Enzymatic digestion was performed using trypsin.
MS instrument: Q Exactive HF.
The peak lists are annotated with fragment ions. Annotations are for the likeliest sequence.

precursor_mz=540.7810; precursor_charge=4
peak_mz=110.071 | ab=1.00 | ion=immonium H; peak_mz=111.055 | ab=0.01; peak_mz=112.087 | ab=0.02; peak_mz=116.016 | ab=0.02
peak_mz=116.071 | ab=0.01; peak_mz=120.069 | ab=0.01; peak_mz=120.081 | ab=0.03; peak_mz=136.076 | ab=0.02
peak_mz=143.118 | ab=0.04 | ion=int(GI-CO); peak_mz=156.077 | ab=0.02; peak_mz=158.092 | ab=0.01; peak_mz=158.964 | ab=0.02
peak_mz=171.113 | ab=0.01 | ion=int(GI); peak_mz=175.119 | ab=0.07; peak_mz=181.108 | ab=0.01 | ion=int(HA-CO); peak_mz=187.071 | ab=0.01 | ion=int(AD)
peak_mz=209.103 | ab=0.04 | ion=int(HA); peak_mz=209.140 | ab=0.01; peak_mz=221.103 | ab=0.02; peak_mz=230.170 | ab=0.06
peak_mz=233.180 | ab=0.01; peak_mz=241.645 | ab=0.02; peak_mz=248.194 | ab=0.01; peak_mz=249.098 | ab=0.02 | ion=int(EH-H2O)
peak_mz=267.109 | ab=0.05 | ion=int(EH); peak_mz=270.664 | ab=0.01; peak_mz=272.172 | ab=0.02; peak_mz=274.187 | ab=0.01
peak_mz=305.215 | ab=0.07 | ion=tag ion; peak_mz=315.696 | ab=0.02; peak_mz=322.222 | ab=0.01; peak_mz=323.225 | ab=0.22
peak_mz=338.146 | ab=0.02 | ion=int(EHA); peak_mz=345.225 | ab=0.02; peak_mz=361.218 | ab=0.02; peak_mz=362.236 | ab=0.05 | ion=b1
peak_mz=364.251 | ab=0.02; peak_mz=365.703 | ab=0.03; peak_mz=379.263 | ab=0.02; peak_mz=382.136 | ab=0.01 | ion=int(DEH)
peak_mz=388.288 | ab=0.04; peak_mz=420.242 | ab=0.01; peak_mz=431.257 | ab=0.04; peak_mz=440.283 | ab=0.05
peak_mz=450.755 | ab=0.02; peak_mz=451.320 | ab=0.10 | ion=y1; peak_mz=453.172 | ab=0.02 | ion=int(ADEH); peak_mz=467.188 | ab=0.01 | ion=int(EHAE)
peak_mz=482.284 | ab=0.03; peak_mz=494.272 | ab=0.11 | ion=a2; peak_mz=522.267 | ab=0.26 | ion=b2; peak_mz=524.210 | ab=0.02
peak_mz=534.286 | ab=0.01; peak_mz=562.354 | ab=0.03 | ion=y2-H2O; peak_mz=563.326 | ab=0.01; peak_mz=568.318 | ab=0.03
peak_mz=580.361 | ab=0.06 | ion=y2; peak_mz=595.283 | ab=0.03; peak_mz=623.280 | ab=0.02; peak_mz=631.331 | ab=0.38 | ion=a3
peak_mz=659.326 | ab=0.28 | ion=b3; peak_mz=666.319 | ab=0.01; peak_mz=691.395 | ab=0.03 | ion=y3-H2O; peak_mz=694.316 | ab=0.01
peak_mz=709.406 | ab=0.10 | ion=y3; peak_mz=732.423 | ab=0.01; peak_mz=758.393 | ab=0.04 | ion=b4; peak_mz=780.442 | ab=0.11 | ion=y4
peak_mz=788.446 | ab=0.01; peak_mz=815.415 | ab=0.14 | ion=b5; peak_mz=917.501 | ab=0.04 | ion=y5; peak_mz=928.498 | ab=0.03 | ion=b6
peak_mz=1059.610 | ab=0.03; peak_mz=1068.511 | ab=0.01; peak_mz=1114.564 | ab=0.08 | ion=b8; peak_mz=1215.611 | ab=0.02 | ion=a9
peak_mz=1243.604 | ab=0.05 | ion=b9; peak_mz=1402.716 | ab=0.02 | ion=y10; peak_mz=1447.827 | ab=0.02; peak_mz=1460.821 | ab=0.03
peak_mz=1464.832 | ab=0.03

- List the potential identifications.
  1. [+304.2071]-GC[+57.0215]HVGIADEHAEEK[+304.2071], 0.99

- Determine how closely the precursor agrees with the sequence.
  The m/z calculates to 540.7804, so the error is +1.0 ppm.

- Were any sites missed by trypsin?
  Zero missed sites.

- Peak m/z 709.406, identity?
  You are looking at y3 at m/z 709.406, which corresponds to the last 3 residues (EEK), charge 1+.

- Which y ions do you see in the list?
  y1, y2, y3, y4, y5 and y10.